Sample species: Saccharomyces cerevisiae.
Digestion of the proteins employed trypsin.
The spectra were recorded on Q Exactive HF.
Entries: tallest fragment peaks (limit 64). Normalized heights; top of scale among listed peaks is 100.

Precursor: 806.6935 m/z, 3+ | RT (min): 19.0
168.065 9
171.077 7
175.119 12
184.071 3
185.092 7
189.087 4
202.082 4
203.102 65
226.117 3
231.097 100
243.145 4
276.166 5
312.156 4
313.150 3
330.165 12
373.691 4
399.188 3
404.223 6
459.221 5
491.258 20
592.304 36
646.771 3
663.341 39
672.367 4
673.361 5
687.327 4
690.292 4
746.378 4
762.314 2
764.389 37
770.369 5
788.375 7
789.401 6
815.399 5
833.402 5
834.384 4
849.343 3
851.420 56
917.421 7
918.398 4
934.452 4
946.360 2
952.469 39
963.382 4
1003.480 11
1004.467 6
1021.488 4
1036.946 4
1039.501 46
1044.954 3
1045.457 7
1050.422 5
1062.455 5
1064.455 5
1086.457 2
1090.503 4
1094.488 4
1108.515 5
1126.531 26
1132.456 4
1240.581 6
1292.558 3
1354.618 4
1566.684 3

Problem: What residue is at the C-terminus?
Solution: Arginine (R).

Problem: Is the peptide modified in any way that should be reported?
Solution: Yes. Modification entry: oxidation on M9.

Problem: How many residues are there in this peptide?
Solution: Residue count: 22.

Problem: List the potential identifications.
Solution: TEVSNKEEM[Oxidation]NNSSTSTATSQTR, probability 99%

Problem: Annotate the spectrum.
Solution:
- y1, 175.119
- y2, 276.166
- y3, 404.223
- y4, 491.258
- y5, 592.304
- y6, 663.341
- y7, 764.389
- y8, 851.420
- y9, 952.469
- y10, 1039.501
- y11, 1126.531
- y12, 1240.581
- y13, 1354.618
- y19(2+), 1044.954
- y20(2+), 1094.488
- b2, 231.097
- b3, 330.165
- b7, 788.375
- b8, 917.421
- b9, 1064.455
- b11(2+), 646.771
- b12(2+), 690.292
- y7-H2O, 746.378
- y7-H2O(2+), 373.691
- y8-H2O, 833.402
- y9-H2O, 934.452
- y10-H2O, 1021.488
- y11-H2O, 1108.515
- b3-H2O, 312.156
- b4-H2O, 399.188
- b7-H2O, 770.369
- a2, 203.102
- int ST-H2O, 171.077
- int SN-H2O, 184.071
- int ST, 189.087
- int SN, 202.082
- int NK, 243.145
- int SNKE, 459.221
- y19(2+) 13C, 1045.457

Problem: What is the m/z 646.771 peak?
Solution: Peak at m/z 646.771, assigned b11(2+): the first 11 residues (TEVSNKEEMNN), charge 2+.

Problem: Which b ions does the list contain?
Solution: b2, b3, b7, b8, b9, b11 and b12.